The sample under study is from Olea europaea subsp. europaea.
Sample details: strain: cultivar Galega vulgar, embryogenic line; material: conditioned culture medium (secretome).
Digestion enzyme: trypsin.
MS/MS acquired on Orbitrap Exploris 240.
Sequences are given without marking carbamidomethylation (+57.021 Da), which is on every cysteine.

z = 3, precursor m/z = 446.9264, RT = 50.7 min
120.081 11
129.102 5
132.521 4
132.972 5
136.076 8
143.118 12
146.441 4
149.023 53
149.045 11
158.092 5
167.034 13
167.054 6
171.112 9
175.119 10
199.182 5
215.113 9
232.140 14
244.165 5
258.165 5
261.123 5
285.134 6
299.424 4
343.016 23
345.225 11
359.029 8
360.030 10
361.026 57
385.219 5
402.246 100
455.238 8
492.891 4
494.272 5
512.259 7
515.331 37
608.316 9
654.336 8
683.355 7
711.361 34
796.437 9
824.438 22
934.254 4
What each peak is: immonium F at 120.08; a2 at 143.12; y1-NH3 at 158.09; b2 at 171.11; y1 at 175.12; y2-NH3 at 215.11; y2 at 232.14; y5++ at 258.17; internal FH at 285.13; y3 at 345.23; y4-NH3 at 385.22; y4 at 402.25; b4 at 455.24; b5 at 512.26; y5 at 515.33; b7 at 654.34; b8 at 711.36; b9 at 824.44
Suggested sequence: GLFHGAAGLLGLGR
Confidence: secure
Also possible: none
Modifications: none; Chemical formula: C61H99N19O15; Error: +0.4 ppm; Precursor neutral mass: 1337.757 Da; Order taken from the database: G1-L2, F3-H4